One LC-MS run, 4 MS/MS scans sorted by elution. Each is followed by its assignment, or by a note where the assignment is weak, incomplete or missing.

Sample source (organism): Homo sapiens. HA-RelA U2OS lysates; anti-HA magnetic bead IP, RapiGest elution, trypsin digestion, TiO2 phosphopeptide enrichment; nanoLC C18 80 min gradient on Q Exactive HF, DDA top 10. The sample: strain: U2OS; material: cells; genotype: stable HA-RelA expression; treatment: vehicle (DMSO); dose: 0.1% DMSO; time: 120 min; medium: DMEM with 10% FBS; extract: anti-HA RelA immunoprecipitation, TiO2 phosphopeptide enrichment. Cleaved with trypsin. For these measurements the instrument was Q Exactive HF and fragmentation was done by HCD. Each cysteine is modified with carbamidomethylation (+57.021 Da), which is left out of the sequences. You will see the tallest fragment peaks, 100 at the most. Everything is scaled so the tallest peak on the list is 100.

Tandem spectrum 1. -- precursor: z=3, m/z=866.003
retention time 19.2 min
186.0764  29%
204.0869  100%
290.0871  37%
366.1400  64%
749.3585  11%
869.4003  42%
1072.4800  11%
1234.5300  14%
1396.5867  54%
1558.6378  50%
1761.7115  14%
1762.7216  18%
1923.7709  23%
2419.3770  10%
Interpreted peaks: no ion series assigned
Interpretation: no confident match

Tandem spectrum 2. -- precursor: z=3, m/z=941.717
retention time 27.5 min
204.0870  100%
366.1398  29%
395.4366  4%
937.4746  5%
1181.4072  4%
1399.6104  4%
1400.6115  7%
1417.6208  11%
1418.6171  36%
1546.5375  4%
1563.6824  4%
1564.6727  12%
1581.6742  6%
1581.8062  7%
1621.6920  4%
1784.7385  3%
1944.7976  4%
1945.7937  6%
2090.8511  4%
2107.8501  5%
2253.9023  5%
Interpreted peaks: no ion series assigned
Interpretation: no confident match

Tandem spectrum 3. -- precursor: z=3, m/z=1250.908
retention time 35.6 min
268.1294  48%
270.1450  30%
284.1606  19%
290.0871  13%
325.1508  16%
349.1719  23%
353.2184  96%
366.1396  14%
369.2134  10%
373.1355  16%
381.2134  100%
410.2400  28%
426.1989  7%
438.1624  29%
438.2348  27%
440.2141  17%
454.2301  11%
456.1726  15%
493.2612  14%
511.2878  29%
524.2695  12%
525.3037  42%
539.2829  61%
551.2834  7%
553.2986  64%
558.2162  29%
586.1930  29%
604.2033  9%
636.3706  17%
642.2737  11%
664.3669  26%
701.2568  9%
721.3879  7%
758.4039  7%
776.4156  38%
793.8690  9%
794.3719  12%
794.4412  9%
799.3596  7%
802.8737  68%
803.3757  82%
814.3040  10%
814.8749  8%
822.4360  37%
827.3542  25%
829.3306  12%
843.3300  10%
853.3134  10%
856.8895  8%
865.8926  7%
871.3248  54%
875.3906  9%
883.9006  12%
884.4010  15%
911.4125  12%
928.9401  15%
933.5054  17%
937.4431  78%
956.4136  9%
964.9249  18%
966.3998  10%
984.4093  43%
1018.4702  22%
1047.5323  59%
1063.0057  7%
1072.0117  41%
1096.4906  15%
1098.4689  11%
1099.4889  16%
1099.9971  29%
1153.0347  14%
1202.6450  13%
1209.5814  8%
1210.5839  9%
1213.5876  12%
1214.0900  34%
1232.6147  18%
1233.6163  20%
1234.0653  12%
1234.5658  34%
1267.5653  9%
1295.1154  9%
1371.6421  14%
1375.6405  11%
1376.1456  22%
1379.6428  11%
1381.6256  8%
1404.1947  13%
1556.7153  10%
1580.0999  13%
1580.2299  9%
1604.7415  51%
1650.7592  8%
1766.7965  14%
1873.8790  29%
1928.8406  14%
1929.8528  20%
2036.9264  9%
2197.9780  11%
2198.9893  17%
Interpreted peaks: no ion series assigned
Interpretation: no confident match

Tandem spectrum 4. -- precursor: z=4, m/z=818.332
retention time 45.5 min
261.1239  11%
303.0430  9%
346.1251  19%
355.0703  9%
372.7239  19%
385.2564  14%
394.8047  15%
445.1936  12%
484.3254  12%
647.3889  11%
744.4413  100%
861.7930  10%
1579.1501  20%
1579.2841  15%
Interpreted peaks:
| m/z | ion |
|---|---|
| 261.1239 | int. PY |
| 346.1251 | b3+ |
| 372.7239 | y6++ |
| 385.2564 | y3+ |
| 445.1936 | b4+ |
| 484.3254 | y4+ |
| 647.3889 | y5+ |
| 744.4413 | y6+ |
Interpretation: TDEVPAGGS[Phospho]RS[Phospho]EAEDEDDEDYVPYVPLR (confidence 0.30); or TDEVPAGGSRS[Phospho]EAEDEDDEDY[Phospho]VPYVPLR (confidence 0.15); or TDEVPAGGS[Phospho]RSEAEDEDDEDY[Phospho]VPYVPLR (confidence 0.15)
Localization is not certain.